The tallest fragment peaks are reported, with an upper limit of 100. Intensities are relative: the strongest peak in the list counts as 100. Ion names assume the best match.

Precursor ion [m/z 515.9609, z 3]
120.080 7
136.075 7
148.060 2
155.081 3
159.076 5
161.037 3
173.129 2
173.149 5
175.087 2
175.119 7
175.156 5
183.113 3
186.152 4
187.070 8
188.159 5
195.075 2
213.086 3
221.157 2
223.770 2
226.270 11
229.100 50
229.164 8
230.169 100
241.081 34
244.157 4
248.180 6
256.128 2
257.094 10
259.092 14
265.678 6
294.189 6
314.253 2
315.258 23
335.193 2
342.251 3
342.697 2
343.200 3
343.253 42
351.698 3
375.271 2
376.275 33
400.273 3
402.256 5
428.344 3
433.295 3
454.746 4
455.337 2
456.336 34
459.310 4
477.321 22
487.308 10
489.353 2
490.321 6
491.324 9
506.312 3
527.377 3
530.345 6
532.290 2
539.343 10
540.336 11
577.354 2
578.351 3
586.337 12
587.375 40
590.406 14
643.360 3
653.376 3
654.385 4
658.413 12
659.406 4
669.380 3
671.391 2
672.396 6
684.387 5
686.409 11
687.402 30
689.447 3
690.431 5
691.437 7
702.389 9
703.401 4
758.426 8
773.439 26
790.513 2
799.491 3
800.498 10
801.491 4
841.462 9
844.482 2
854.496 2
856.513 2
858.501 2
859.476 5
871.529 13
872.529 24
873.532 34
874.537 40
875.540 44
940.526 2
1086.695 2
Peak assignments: {"y1": 376.275, "y2": 477.321, "y5": 702.389, "y5²⁺": 351.698, "b1": 343.253, "b2": 456.336, "b3": 587.375, "b4": 658.413, "b5": 773.439, "b6": 844.482, "y2-H2O": 459.310, "y3-H2O": 530.345, "y3-H2O²⁺": 265.678, "y4-H2O²⁺": 294.189, "y5-H2O": 684.387, "y5-H2O²⁺": 342.697, "a1": 315.258, "a2": 428.344, "intact tag": 230.169}
Proposed peptides:
- (+229.16)-ILMADAD(-18.01)GATK(+229.16) 55%
- (+229.16)-ILMADADGAT(-18.01)K(+229.16) 25%
- none of these 20%

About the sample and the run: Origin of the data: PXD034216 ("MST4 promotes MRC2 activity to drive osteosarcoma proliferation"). Species: Homo sapiens. Sample conditions: strain: SaOS-2; material: osteosarcoma cells; tmt mix: MST4 overexpression and empty vector control, three replicates each. Proteolysis was carried out with trypsin. The spectra come from Orbitrap Fusion, and fragmentation was by HCD.